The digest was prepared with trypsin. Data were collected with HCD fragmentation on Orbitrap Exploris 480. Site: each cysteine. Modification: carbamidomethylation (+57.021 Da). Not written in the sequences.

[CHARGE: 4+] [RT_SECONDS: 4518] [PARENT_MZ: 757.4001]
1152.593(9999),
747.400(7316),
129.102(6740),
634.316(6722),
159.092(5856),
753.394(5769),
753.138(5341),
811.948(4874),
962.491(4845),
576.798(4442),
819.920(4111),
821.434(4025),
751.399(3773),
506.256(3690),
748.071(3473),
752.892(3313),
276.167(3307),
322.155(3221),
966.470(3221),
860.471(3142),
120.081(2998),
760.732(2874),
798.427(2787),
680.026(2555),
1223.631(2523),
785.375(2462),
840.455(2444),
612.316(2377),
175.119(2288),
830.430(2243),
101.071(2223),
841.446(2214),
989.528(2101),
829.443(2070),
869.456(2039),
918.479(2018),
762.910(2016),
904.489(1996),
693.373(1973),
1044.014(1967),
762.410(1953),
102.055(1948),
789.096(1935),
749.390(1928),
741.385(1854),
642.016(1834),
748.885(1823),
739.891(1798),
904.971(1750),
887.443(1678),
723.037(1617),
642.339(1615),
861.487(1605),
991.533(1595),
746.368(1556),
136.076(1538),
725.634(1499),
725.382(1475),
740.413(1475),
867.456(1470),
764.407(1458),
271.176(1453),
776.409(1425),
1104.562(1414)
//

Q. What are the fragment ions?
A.
175.119	y1+
276.167	y2+
506.256	y4+
634.316	y5+
747.400	y6+
989.528	y8+
1104.562	y9+
748.071	y20+++
867.456	y23+++
725.382	y26++++
785.375	b8+
762.410	b15++
811.948	b16++
840.455	b17++
680.026	b20+++
723.037	b21+++
760.732	b22+++
798.427	b23+++
101.071	a2+
752.892	precursor-H2O++++
753.138	precursor-NH3++++
102.055	immonium E
725.634	y26++++ M+1
753.394	precursor-NH3++++ M+1
762.910	b15++ M+1

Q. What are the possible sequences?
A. {"AGGLQDKDGGLRELLVGKDDELLQTETR": 0.99}